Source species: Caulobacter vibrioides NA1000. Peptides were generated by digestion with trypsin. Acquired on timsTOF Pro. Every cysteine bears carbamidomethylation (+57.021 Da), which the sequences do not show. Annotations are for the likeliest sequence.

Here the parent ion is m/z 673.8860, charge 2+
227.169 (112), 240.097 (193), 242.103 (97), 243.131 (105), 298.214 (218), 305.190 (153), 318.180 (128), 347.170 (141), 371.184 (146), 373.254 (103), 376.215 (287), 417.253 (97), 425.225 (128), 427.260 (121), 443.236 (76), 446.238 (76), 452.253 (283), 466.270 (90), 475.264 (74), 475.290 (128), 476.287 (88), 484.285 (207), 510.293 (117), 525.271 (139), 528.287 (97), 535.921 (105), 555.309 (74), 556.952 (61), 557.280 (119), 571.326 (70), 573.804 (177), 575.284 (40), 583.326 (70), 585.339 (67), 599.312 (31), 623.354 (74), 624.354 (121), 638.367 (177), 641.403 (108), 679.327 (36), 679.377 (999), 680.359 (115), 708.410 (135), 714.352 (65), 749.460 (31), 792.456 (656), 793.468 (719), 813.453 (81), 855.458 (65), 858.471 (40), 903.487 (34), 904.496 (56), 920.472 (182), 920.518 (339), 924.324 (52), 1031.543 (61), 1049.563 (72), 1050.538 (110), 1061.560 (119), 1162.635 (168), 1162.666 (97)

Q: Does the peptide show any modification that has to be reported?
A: Negative.

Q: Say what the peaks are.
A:
376.215 → y4
475.290 → y5 +V
679.377 → y7 +GF
792.456 → y8 +L
920.518 → y9 +Q
1049.563 → y10 +E
1162.635 → y11 +I
638.367 → y12++ +L
298.214 → b3 +ALI
427.260 → b4 +E
555.309 → b5 +Q
903.487 → y9-NH3
452.253 → y9-NH3++
1031.543 → y10-H2O
855.458 → b8-NH3
243.131 → IE internal
318.180 → LGF internal
446.238 → QLGF internal

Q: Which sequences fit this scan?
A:
1. ALIEQLGFVAASK | firm

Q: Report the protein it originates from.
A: 4-hydroxyphenylpyruvate dioxygenase (CCNA_02616, A0A0H3CB33), residues 30 to 42.